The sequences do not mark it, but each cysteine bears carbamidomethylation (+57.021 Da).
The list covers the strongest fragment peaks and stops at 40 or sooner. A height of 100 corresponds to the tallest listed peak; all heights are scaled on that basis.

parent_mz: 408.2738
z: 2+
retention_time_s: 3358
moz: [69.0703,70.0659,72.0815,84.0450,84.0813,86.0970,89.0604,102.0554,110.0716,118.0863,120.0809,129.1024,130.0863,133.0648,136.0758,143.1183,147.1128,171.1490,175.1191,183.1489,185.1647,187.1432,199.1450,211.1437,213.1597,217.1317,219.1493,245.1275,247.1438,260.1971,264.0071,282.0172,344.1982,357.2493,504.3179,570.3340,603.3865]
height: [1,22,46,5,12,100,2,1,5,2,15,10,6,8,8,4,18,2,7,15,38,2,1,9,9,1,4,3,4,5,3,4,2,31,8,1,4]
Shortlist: {"LVVFPIK": 0.95}
Mods: none | Chemical formula: C42H70N8O8 | Cleavages seen: 5 of 6 | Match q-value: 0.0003 | Precursor neutral mass: 814.533 Da | Order taken from the database: L1-V2
Annotated peaks:
147.1128 y1+
260.1971 y2+
357.2493 y3+
504.3179 y4+
603.3865 y5+
213.1597 b2+
129.1024 y1-H2O+
130.0863 y1-NH3+
185.1647 a2+
171.1490 internal VV-CO
183.1489 internal PI-CO
199.1450 internal VV
211.1437 internal PI
217.1317 internal FP-CO
219.1493 internal VF-CO
245.1275 internal FP
247.1438 internal VF
344.1982 internal VFP
70.0659 immonium P
72.0815 immonium V
84.0813 immonium K-NH3
86.0970 immonium L/I
120.0809 immonium F

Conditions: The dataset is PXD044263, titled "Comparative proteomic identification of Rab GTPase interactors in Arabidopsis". Sample from Arabidopsis thaliana. Protease used: trypsin. The data come from Q Exactive.